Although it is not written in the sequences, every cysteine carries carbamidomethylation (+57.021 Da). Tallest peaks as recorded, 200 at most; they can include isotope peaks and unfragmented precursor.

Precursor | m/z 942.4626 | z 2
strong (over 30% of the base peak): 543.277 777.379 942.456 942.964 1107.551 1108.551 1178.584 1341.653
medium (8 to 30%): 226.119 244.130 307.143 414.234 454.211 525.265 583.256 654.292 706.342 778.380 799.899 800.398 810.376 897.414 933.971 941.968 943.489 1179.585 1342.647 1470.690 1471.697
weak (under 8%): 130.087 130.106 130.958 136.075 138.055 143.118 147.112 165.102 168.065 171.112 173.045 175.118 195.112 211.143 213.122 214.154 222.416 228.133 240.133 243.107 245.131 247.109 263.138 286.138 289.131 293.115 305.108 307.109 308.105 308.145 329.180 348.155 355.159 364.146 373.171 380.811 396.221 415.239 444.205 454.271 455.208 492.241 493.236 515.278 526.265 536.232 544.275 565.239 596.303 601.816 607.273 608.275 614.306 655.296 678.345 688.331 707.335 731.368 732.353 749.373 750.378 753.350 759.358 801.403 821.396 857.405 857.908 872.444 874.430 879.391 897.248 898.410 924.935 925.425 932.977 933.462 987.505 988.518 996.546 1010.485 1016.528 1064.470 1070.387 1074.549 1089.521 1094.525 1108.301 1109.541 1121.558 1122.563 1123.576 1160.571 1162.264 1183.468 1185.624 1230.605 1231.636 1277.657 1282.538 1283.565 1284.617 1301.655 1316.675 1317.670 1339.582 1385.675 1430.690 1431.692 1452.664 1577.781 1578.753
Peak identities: y1 147.112; y2 307.143; y3 454.211; y4 583.256; y5 654.292; y6 753.350; y7 810.376; y8 897.414; y9 1010.485; y10 1107.551; y11 1178.584; y12 1341.653; y13 1470.690; y14^2 799.899; y15^2 857.405; b2 171.112; b3 286.138; b4 414.234; b5 543.277; b6 706.342; b7 777.379; b8 874.430; b9 987.505; b10 1074.549; b13 1301.655; b14 1430.690; b15 1577.781; y1-NH3 130.087; y2-H2O 289.131; y4-H2O 565.239; y8-H2O 879.391; y10-H2O 1089.521; y11-H2O 1160.571; y13-H2O 1452.664; b4-H2O 396.221; b5-H2O 525.265; b6-H2O 688.331; b7-H2O 759.358; b14-NH3^2 707.335; a2 143.118; a5 515.278; a6 678.345; p-H2O^2 933.462; p^2 942.456; PI internal 211.143; GVA internal 228.133; DK internal 244.130; EY internal 293.115; FC internal 308.105; AEF internal 348.155; DKE-H2O internal 355.159; DKE internal 373.171; KEYA internal 492.241; DKEY internal 536.232; imm(Y) 136.075; DK internal isotope 245.131; y2 isotope 308.145; b4 isotope 415.239; b5-H2O isotope 526.265; y5 isotope 655.296; b7 isotope 778.380; y14^2 isotope 800.398; y15^2 isotope 857.908; y8 isotope 898.410; p-H2O^2 isotope 933.971; p^2 isotope 942.964; y10 isotope 1108.551; y11 isotope 1179.585; y12 isotope 1342.647; b14 isotope 1431.692; y13 isotope 1471.697
Rank 1: GLDKEYAPISGVAEFCK (0.99)
Modifications: only the fixed ones; Error: -1.5 ppm; Share of listed intensity explained: 82%; Backbone bonds with an ion: 15 of 16; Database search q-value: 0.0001; Observed mass: 1882.911 Da; Residues whose order the peaks leave open: G1-L2

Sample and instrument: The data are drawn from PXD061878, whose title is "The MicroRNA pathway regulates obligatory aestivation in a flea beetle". Material from Psylliodes chrysocephalus was analysed. Recorded for this sample: material: whole body, adult females (pool of 4). Digested with trypsin. Which instrument and fragmentation? Q Exactive and HCD.